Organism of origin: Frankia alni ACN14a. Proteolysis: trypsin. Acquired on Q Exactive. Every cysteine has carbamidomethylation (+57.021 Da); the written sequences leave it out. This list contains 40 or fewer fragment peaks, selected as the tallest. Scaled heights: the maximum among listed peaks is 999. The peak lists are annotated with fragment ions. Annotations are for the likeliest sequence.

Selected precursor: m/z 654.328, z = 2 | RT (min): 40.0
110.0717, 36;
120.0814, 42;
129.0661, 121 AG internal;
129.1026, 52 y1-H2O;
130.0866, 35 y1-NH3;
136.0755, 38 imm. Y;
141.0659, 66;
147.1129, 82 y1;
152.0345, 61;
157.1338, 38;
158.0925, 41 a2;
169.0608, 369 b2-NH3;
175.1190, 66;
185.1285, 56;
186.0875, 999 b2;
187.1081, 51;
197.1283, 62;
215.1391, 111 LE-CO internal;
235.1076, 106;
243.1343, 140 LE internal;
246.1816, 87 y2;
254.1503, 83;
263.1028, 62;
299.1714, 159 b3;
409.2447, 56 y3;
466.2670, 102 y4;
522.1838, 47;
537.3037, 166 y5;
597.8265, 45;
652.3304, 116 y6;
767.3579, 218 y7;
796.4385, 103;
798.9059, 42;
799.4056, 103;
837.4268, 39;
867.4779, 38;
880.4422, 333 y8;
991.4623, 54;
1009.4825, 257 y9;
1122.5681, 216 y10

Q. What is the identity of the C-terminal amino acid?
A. K, lysine.

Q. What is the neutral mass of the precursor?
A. 1306.641 Da = 2 × (m/z − 1.00728).

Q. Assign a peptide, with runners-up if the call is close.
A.
1. GQLELDDAGYVK, 99%

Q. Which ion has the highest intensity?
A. That's b2 at m/z 186.0875, in other words the first 2 residues (GQ), charge 1+.

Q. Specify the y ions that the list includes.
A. y1, y2, y3, y4, y5, y6, y7, y8, y9 and y10.